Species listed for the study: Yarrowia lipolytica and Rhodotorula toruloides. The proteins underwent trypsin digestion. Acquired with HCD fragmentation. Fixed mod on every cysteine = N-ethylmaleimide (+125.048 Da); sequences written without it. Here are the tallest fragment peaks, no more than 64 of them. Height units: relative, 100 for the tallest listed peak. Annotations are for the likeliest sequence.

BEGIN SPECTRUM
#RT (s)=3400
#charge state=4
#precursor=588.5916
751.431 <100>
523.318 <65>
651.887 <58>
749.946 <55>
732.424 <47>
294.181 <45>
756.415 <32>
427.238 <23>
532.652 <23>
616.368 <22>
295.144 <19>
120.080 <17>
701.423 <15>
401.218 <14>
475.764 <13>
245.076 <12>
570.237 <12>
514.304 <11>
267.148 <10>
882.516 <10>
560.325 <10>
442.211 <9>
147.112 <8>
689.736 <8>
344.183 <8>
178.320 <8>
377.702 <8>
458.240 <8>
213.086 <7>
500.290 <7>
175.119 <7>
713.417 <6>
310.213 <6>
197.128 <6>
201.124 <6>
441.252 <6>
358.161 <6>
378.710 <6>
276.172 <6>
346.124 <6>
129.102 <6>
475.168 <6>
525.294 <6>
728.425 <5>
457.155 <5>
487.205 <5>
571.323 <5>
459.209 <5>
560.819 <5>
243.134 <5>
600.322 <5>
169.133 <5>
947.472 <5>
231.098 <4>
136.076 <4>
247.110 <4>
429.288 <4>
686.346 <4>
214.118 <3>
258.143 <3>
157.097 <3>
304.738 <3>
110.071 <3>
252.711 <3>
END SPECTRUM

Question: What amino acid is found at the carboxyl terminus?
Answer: Arginine [R].

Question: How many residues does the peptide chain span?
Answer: Peptide length = 24 residues.

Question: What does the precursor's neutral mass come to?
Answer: (m/z − 1.00728) × 4 = 2350.337 Da.

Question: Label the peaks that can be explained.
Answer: 751.431 y23³⁺, 523.318 y10²⁺, 651.887 y13²⁺, 749.946 y15²⁺, 732.424 y22³⁺, 294.181 int. PPV, 756.415 b8, 427.238 b9²⁺, 532.652 y16³⁺, 616.368 y12²⁺, 120.080 Imm-F, 701.423 y14²⁺, 475.764 b10²⁺, 267.148 b4-H2O, 882.516 y18²⁺, 689.736 y20³⁺, 175.119 y1, 713.417 y21³⁺, 310.213 int. VPL, 197.128 int. PV, 378.710 b8²⁺, 129.102 a2, 525.294 b11²⁺, 728.425 a8, 560.819 b12²⁺, 169.133 int. PV-CO, 214.118 b3, 258.143 int. VAS, 157.097 b2

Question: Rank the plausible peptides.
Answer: VGGAFRPAPPVASVPLARPPPAAR
Conf.: firm